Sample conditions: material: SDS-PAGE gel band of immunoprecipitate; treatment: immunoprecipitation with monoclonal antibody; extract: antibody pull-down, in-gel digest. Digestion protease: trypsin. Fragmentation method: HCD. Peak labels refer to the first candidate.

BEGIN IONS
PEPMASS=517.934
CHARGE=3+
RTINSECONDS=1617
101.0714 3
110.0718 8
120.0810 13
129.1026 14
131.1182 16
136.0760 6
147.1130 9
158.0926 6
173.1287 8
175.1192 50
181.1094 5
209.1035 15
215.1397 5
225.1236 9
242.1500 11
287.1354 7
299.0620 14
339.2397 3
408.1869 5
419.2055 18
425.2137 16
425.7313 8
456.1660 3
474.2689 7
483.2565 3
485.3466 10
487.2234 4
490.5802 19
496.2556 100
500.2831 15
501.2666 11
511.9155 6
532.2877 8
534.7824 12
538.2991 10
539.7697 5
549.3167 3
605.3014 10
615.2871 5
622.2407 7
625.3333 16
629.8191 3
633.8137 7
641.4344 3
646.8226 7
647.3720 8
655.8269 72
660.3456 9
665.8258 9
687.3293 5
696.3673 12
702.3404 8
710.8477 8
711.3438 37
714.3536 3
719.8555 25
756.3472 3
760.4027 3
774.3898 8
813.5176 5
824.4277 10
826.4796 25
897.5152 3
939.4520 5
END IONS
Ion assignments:
175.1192 → y1
425.2137 → y3
538.2991 → y4
625.3333 → y5
696.3673 → y6
824.4277 → y8
939.4520 → y9
605.3014 → y11++
655.8269 → y12++
719.8555 → y13++
242.1500 → b2
158.0926 → y1-NH3
408.1869 → y3-NH3
539.7697 → y10-NH3++
646.8226 → y12-H2O++
710.8477 → y13-H2O++
225.1236 → b2-NH3
711.3438 → b6-NH3
287.1354 → int(GAAS)
487.2234 → int(TNRD)
101.0714 → imm. Q
136.0760 → imm. Y
Candidates, best first:
#1 LQTNRDGAASLSYR (confident)
Modified residues: none
Intensity explained: 43%
Bonds covered: 10 of 13
Protein's organism: Homo sapiens
Observed mass: 1550.780 Da